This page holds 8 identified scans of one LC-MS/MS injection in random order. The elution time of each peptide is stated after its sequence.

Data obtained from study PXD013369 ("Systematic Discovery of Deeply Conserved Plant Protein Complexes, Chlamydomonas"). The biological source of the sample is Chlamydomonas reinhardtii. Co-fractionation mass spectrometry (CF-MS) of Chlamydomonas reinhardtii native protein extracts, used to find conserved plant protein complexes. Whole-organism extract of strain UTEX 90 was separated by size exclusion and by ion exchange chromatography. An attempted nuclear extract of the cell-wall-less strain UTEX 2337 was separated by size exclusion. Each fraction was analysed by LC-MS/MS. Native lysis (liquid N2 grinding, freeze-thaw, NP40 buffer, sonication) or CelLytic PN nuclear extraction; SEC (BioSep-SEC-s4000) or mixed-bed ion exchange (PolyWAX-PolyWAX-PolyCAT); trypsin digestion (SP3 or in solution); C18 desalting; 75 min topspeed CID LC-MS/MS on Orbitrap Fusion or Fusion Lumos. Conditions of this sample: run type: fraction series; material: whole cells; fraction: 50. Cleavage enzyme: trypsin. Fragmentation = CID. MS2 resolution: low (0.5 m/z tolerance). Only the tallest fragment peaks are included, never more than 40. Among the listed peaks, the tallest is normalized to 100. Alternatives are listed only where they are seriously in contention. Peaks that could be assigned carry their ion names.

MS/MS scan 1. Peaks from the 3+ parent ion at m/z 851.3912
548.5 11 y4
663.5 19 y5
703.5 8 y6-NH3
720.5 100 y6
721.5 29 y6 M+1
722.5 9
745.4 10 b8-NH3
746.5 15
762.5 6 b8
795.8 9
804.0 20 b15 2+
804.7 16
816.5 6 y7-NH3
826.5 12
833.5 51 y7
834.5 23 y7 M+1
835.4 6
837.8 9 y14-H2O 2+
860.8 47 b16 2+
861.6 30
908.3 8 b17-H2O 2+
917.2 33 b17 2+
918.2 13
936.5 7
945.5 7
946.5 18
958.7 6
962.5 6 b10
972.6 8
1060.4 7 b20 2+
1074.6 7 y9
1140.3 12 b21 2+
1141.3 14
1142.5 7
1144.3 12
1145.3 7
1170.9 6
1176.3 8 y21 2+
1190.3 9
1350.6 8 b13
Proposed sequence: NSAGTEMAVTC(+57.02)EVQQLLGDNC(+57.02)VR - near certain
Eluted at 56.5 min

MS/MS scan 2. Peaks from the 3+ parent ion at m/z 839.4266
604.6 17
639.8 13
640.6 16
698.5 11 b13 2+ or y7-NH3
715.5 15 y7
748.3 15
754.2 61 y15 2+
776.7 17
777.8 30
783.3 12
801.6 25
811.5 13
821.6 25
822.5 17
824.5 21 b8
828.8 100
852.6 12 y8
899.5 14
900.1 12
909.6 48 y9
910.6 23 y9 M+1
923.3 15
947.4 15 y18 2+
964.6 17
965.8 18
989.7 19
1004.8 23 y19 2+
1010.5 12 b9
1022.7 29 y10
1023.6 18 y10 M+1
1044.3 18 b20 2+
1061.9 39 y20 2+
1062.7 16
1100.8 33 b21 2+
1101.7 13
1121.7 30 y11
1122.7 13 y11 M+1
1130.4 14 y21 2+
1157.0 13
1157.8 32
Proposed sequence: DAAHNDTVWNTAVVIGHNGNIIGK - near certain
Eluted at 48.1 min

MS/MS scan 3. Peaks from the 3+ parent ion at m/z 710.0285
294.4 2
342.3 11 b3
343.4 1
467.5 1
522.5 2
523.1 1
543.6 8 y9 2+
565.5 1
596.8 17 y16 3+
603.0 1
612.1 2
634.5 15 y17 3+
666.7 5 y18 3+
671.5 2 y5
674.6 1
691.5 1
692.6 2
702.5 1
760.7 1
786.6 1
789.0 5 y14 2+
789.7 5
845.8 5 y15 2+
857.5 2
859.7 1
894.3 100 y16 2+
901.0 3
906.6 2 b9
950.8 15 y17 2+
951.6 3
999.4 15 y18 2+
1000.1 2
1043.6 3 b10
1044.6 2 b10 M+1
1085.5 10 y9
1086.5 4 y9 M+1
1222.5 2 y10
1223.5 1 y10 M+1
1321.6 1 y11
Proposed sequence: MPLPLGVVVHPMADEFYGR - near certain
Eluted at 53.7 min

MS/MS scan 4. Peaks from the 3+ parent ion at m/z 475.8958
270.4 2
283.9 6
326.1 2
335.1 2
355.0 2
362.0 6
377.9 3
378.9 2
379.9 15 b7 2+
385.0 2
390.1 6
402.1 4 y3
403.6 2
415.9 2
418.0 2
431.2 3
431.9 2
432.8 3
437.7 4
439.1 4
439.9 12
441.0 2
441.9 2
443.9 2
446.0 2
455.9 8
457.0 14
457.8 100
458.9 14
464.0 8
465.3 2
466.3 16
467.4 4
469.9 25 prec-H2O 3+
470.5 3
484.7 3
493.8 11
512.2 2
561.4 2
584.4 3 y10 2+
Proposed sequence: EEAKGNEEHVQR - very likely
Eluted at 12.7 min

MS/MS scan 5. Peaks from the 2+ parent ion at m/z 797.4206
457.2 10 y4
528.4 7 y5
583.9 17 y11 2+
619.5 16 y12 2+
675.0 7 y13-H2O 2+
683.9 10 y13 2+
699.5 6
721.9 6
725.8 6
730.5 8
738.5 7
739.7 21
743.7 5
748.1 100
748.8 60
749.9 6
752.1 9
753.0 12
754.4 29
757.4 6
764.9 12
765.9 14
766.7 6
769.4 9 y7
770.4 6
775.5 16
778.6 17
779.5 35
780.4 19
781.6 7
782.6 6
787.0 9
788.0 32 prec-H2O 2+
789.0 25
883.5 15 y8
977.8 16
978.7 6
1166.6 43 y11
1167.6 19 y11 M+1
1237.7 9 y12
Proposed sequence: NLEAPADNLQAPGKR - near certain
Eluted at 26.2 min

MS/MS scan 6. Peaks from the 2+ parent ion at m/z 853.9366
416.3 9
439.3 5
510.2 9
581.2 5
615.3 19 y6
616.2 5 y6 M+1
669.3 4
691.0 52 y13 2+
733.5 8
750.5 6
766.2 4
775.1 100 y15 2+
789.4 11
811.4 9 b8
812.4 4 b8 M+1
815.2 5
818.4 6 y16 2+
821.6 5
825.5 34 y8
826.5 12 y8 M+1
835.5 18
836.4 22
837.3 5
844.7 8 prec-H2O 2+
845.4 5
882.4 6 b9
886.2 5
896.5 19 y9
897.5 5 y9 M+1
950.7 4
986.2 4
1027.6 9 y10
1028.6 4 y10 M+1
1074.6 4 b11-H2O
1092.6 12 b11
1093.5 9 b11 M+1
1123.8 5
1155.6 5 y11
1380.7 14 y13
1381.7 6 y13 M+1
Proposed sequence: ASPAPQQMAPLPTNAGR - near certain
Eluted at 33.9 min

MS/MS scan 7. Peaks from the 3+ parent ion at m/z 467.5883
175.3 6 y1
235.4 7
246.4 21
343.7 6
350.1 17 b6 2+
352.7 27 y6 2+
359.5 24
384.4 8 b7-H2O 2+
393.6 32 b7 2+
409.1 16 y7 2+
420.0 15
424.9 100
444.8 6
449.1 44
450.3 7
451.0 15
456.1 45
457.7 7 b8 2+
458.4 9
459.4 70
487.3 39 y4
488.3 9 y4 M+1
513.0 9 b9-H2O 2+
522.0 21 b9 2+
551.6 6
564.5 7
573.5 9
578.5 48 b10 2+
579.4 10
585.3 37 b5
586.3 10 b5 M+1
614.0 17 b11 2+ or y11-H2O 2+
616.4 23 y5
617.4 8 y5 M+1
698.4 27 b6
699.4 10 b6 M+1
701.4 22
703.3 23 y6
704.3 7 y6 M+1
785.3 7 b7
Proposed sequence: REVAELSEQLAR - near certain
Eluted at 28.1 min

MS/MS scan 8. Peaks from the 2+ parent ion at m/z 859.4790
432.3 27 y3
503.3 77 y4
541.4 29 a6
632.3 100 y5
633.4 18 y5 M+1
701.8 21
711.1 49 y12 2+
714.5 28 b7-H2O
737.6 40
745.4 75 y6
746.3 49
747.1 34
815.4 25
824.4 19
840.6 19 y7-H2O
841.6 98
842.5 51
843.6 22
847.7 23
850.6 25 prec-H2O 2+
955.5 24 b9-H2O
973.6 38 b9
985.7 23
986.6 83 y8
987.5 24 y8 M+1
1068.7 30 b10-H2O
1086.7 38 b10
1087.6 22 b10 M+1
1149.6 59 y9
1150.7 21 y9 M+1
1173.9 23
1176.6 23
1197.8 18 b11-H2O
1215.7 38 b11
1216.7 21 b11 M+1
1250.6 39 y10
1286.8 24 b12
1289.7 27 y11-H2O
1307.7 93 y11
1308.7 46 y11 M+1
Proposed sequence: LLALGTYQLLEAEQR - near certain
Eluted at 53.0 min